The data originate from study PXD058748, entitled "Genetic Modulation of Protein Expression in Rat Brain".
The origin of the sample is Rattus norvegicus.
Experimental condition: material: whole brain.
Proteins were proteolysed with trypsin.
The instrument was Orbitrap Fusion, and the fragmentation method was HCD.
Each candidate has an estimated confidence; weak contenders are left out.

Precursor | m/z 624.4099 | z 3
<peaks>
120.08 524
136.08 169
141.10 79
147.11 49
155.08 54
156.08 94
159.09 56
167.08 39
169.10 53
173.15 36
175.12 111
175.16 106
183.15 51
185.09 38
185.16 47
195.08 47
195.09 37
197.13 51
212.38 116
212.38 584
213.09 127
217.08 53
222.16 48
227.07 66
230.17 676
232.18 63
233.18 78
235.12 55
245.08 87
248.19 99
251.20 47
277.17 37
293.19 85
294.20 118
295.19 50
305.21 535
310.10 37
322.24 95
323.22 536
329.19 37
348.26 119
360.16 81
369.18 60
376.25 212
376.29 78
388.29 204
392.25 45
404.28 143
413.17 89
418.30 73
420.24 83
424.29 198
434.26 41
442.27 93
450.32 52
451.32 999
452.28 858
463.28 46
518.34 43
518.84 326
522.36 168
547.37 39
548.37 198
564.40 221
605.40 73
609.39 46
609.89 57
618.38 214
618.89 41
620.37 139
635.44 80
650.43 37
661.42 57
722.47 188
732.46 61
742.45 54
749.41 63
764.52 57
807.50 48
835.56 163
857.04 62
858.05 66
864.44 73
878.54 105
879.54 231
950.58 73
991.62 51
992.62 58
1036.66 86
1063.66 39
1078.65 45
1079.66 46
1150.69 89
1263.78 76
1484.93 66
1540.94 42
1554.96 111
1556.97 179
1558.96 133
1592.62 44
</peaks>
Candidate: (+304.21)-AK(+304.21)LDISAIK(+304.21)
ID confidence: 0.99
Could also be: none
Modifications: a TMTpro tag on the N-terminus, a TMTpro tag on K2 and a TMTpro tag on K9 | Precursor error: +0.3 ppm | Bonds covered: 8 of 8 | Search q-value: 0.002 | Protein: Inactive phospholipase C-like protein 1 (Plcl1, Q62688) | Residues: 157-165 | Protein's organism: Rattus norvegicus | Neutral mass: 1870.208 Da
Fragment assignments: {"451.32": "y1", "305.21": "cleaved tag", "518.84": "b4^2", "564.40": "y2", "376.25": "b1", "722.47": "y4", "835.56": "y5", "348.26": "a1", "1036.66": "b4", "635.44": "y3", "950.58": "y6", "609.89": "b6-H2O^2", "661.42": "int K(+304.21)LD", "618.89": "b6^2", "1063.66": "y7"}